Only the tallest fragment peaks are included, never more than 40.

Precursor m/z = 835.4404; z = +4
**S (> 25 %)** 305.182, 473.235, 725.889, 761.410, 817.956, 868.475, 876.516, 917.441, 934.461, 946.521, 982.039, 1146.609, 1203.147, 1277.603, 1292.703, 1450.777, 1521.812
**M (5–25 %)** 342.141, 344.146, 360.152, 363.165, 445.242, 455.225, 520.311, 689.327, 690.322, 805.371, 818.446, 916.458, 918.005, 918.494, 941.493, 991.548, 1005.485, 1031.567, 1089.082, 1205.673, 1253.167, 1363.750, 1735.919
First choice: SNTGIYAQVIDDVAGVTLASASTLDKEVSKGTK, secure, 99%
Modified residues: none
Molecular formula: C143H240N38O53
Matched intensity: 89%
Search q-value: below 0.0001
Species: Streptococcus mutans
Order not shown by the fragments: S1-G4, Y6-V9, T23-L24, K26-V28, S29-K30, G31-K33
Peak annotations: 305.18 is y(3), 520.31 is y(5), 876.52 is y(8), 991.55 is y(9), 1205.67 is y(11), 1292.70 is y(12), 1363.75 is y(13), 1450.78 is y(14), 725.89 is y(14)²⁺, 1521.81 is y(15), 761.41 is y(15)²⁺, 817.96 is y(16)²⁺, 1735.92 is y(17), 868.48 is y(17)²⁺, 918.01 is y(18)²⁺, 946.52 is y(19)²⁺, 982.04 is y(20)²⁺, 1031.57 is y(21)²⁺, 1089.08 is y(22)²⁺, 1146.61 is y(23)²⁺, 1203.15 is y(24)²⁺, 360.15 is b(4), 473.24 is b(5), 934.46 is b(9), 1277.60 is b(12), 342.14 is b(4)-H2O, 455.23 is b(5)-H2O, 689.33 is b(7)-H2O, 916.46 is b(9)-H2O, 917.44 is b(9)-NH3, 445.24 is a(5), 344.15 is int(IDD), 363.17 is int(YAQ)

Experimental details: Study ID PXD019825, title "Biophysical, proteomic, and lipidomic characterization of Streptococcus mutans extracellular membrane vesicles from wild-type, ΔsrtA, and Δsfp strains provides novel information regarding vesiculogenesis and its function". Origin (species): Streptococcus mutans serotype C. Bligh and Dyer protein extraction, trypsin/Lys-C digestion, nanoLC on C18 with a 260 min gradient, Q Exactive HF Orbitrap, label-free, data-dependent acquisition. Experimental condition: material: cytoplasmic membrane; medium: Terleckyj defined medium; genotype: sfp deletion. Digestion: trypsin. Spectra were acquired on Q Exactive HF.